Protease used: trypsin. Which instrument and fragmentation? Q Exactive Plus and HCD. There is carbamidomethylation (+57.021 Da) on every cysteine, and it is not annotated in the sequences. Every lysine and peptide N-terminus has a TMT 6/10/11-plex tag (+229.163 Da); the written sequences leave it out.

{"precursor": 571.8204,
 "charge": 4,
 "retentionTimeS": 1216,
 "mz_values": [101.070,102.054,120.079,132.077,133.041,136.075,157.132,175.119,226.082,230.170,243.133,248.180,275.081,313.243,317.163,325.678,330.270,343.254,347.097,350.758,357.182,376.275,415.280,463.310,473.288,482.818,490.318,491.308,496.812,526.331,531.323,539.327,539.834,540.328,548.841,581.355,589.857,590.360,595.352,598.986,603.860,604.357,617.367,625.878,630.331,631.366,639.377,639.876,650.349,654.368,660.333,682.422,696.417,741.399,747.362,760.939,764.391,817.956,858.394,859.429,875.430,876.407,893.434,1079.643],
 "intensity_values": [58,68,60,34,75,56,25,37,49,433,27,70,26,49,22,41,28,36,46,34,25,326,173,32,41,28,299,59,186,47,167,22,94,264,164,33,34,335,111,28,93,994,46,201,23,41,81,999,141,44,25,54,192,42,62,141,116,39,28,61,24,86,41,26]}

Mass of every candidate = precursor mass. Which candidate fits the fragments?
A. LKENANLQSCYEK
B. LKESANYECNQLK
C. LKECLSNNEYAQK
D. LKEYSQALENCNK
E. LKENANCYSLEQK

The answer is D. The b and y ion matches total 4 for A, 4 for B, 5 for C, 17 for D and 4 for E.

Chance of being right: 99%
Peak labels: 376.275 is y1, 490.318 is y2, 650.349 is y3, 325.678 is y3++, 764.391 is y4, 893.434 is y5, 343.254 is b1, 350.758 is b2++, 415.280 is b3++, 496.812 is b4++, 1079.643 is b5, 540.328 is b5++, 604.357 is b6++, 639.876 is b7++, 696.417 is b8++, 760.939 is b9++, 817.956 is b10++, 473.288 is y2-NH3, 317.163 is y3-NH3++, 747.362 is y4-NH3, 875.430 is y5-H2O, 876.407 is y5-NH3, 531.323 is b5-H2O++, 595.352 is b6-H2O++, 631.366 is b7-NH3++, 243.133 is int LE, 275.081 is int NC, 101.070 is Q immonium, 102.054 is E immonium, 133.041 is C(cam) immonium, 136.075 is Y immonium, 230.170 is tag ion